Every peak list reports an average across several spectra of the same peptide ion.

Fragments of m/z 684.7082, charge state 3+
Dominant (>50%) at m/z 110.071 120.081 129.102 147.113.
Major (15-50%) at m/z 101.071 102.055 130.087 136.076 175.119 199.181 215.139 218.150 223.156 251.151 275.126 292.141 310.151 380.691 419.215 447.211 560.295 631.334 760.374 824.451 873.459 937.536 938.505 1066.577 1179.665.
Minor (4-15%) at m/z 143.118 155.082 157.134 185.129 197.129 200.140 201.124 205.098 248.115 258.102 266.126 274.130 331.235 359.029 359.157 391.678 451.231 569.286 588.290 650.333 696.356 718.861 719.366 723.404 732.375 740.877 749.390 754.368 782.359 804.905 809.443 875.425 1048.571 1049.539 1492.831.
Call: ATHHIAEIIELTEQLIAK with a sodium ion in place of a proton (+21.982 Da); the site is not settled
How sure: very high, 99%
Not ruled out: n/a
From protein: Cysteine--tRNA ligase (cysS, P21888); Residues: 114-131; Taxon: Escherichia coli
Assignments: 101.071: Q immonium, 102.055: E immonium, 110.071: H immonium, 129.102: y1-18, 130.087: y1-17, 147.113: y1, 155.082: b2-18, 157.134: internal IA-28, 185.129: internal IA, 197.129: internal LT-18, 200.140: y2-18, 201.124: y2-17, 215.139: internal LT, 218.150: y2, 223.156: internal HI-28, 251.151: internal HI, 275.126: internal HH, 292.141: b3-18, 310.151: b3, 331.235: y3, 380.691: b7^2, 419.215: a4, 447.211: b4, 451.231: internal HIAE, 560.295: b5, 631.334: b6, 723.404: y6, 732.375: a7, 740.877: b13^2, 760.374: b7, 804.905: b14^2, 824.451: y7, 873.459: b8, 937.536: y8, 1048.571: y9-18, 1066.577: y9, 1179.665: y10, 1492.831: y13

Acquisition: This sample is of Escherichia coli origin. How were the ions fragmented? By HCD.